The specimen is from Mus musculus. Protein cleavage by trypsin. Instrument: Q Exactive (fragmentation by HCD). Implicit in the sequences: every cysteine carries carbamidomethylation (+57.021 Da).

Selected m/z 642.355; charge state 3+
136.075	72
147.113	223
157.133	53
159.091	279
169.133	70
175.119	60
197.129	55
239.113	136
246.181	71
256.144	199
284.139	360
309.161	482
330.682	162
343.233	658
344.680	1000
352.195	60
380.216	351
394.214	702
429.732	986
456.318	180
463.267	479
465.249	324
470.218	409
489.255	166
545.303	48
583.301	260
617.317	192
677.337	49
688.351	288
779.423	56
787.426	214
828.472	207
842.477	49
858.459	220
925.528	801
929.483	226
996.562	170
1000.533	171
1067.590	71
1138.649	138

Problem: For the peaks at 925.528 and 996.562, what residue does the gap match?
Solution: Between the peaks lies a gap of 71.034, matching alanine (A), for which the residue mass is 71.037.

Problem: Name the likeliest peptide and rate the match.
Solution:
#1 THIHQAVAAAPWWLPVK: very high

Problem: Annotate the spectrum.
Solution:
147.11 y1
159.09 immonium W
169.13 internal-PV-CO
197.13 internal-PV
239.11 b2
246.18 y2
256.14 internal-PW-CO
284.14 internal-PW
309.16 b5^2
343.23 y3
344.68 b6^2
352.20 b3
394.21 b7^2
429.73 b8^2
456.32 y4
463.27 y7^2
465.25 b9^2
470.22 internal-PWW
489.26 b4
583.30 internal-PWWL
617.32 b5
688.35 b6
779.42 internal-PWWLPV
787.43 b7
828.47 y6
858.46 b8
925.53 y7
929.48 b9
996.56 y8
1000.53 b10
1067.59 y9
1138.65 y10

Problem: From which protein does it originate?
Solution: Formylglycine-generating enzyme (Sumf1, Q8R0F3), residues 166 to 182.

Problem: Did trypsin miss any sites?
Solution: No, none.

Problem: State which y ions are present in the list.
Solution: y1, y2, y3, y4, y6, y7, y8, y9 and y10.

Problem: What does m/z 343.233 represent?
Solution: m/z 343.233 is y3: the last 3 residues (PVK), charge 1+.